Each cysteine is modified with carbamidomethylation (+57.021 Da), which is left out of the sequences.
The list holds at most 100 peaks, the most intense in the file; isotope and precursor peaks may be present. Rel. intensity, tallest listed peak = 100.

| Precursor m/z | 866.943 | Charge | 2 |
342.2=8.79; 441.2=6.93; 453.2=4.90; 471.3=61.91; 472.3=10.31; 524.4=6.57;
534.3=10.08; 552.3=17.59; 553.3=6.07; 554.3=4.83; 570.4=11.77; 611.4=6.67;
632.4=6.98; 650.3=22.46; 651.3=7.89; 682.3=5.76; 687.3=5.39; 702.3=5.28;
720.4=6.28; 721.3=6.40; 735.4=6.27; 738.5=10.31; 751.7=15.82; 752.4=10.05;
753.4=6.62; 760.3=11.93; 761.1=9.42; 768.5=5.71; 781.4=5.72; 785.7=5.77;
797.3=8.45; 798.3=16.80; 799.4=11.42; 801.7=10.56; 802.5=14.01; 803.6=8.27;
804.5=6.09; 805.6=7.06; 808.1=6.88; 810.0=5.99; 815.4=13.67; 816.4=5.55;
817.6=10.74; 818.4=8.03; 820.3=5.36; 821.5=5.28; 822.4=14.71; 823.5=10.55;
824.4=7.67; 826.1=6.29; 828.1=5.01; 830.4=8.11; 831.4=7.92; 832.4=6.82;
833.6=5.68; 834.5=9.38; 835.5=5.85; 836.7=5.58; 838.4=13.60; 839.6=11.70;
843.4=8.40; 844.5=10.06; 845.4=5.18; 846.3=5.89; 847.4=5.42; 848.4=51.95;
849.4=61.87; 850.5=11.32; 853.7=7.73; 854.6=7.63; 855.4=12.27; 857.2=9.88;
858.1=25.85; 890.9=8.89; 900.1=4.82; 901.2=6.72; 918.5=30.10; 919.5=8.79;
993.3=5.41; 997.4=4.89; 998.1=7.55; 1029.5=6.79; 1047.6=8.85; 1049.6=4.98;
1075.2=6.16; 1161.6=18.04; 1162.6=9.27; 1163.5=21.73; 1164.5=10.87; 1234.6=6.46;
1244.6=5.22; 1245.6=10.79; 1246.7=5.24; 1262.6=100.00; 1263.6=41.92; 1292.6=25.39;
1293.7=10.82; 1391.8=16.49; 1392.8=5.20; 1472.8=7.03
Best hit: NVQVMNEGPGHVPLNK, 99%
Calculated monoisotopic mass: 1731.8726 Da; Intensity explained: 49%; Bond coverage: 10 of 15; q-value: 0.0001; Source protein: Uncharacterized protein (CHLRE_05g240850v5, A8J841); Position in protein: 419-434; Precursor neutral mass: 1731.871 Da; Residues whose order the peaks leave open: G8-H11, P13-L14, N15-K16
Identified fragments: b3+ at 342.2, b4+ at 441.2, y4+ at 471.3, y4+ isotope at 472.3, y10++ at 524.4, y5-H2O+ at 552.3, y5+ at 570.4, y14++ at 760.3, b7-H2O+ at 797.3, b7-NH3+ at 798.3, y15++ at 810.0, b7+ at 815.4, b7+ isotope at 816.4, y8-NH3+ at 844.5, y8-NH3+ isotope at 845.4, b8-NH3+ at 855.4, parent-H2O++ at 858.1, y9+ at 918.5, y9+ isotope at 919.5, y10-H2O+ at 1029.5, y10+ at 1047.6, y11+ at 1161.6, y11+ isotope at 1162.6, b11+ at 1163.5, b11+ isotope at 1164.5, a12+ at 1234.6, b12-H2O+ at 1244.6, b12-NH3+ at 1245.6, b12-NH3+ isotope at 1246.7, b12+ at 1262.6, b12+ isotope at 1263.6, y12+ at 1292.6, y12+ isotope at 1293.7, y13+ at 1391.8, y13+ isotope at 1392.8, b14+ at 1472.8

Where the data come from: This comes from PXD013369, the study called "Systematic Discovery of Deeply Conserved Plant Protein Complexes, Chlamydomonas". Organism: Chlamydomonas reinhardtii. Sample conditions: run type: fraction series; material: whole cells; fraction: 50. Digestion enzyme: trypsin. Fragmentation = CID. Fragment tolerance: 0.5 m/z.